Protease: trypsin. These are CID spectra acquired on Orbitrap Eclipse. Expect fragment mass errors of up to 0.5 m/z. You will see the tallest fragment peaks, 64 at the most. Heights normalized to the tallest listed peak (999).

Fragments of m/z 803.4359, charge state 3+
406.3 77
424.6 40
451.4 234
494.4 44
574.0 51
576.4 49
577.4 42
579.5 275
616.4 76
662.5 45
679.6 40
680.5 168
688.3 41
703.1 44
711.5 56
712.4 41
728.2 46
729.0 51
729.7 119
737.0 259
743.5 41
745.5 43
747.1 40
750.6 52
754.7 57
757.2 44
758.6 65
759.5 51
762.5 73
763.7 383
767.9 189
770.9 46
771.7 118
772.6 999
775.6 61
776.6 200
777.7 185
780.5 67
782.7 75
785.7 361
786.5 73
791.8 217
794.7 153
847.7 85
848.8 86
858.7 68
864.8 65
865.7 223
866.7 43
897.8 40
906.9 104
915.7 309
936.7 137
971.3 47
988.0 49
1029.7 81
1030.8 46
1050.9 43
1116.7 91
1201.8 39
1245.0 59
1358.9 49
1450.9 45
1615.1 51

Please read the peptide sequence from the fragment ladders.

Precursor m/z = 803.4359, charge = 3+, neutral mass = 2407.286 Da.

We read the y series from the C-terminus, starting from water plus a proton (19.018):
y1 451.4: +432.4 = K(+304.21)
y2 579.5: +128.1 = Q
y3 680.5: +101.0 = T
y4 794.7: +114.2 = N
y5 865.7: +71.0 = A
y6 936.7: +71.0 = A
y7 1050.9: +114.2 = N
MH+ exceeds the last y ion by 1357.4, corresponding to an unassigned stretch

b series read N-terminus first; origin at a proton (1.007):
b1 406.3: +405.3 = T with the terminal +304.21
b3 616.4: +210.1 = a gap that could be L/I + P
b4 729.7: +113.3 = L/I
b5 858.7: +129.0 = E
b7 1116.7: +258.0 = maybe E + E
b8 1245.0: +128.3 = Q
b9 1358.9: +113.9 = N
b 1615.1: +256.2 = maybe Q + Q

Together the steps give [+304.2071]-T[gap 210.1]LE[gap 258.0]QNNAANTQK[+304.2071], with each open stretch written as its mass. Read L as L or I.

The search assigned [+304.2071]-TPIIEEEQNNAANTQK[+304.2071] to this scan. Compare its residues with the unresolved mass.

210.1 = PI (calculated 210.137)
258.0 = EE (calculated 258.085)
Total: 2407.284 Da calculated, 2407.286 Da from the precursor.

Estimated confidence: 0.99
Ions assigned:
406.3 b(1)
451.4 y(1)
579.5 y(2)
616.4 b(3)
662.5 y(3)-H2O
680.5 y(3)
729.7 b(4)
737.0 b(10)++
763.7 b(11)-H2O++
772.6 b(11)++
794.7 y(4)
847.7 y(5)-H2O
858.7 b(5)
865.7 y(5)
866.7 y(5) 13C
915.7 b(14)++
936.7 y(6)
1050.9 y(7)
1116.7 b(7)
1245.0 b(8)
1358.9 b(9)
1615.1 b(12)